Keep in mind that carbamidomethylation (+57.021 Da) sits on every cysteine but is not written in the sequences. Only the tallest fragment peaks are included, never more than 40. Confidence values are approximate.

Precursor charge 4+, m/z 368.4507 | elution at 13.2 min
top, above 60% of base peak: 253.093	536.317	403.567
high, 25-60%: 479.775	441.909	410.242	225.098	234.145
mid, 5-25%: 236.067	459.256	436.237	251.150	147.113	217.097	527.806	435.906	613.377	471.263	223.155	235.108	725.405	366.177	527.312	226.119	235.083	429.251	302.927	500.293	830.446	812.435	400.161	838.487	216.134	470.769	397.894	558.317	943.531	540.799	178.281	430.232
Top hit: FDHLTNRKPQSK
Confidence: very strong, 99%
Modifications: none | Chemical formula: C64H103N21O19 | Calculated mass: 1469.7739 Da | Precursor error: -0.1 ppm | Bonds covered: 8 of 11 | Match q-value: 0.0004 | Source protein: Protein FAM83D (FAM83D, Q9H4H8) | Residues: 311-322 | Residues whose order the peaks leave open: N6-K8, P9-Q10
Peaks accounted for:
147.113 y1
234.145 y2
459.256 y4
429.251 y7++
479.775 y8++
536.317 y9++
403.567 y10+++
302.927 y10++++
441.909 y11+++
400.161 b3
216.134 y2-H2O
470.769 y8-H2O++
471.263 y8-NH3++
527.312 y9-H2O++
527.806 y9-NH3++
235.108 a2
223.155 int HL-CO
225.098 int DH-CO
226.119 int PQ
251.150 int HL
253.093 int DH
366.177 int DHL
500.293 int TNRK

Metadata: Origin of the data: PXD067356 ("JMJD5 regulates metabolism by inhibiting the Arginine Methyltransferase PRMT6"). The study's record names Homo sapiens and Mus musculus. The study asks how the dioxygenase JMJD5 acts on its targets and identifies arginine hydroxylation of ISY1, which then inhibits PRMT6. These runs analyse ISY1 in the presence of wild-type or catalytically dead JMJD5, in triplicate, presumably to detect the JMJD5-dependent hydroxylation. The protein sample was treated with trypsin for digestion. These are HCD spectra acquired on Orbitrap Fusion Lumos.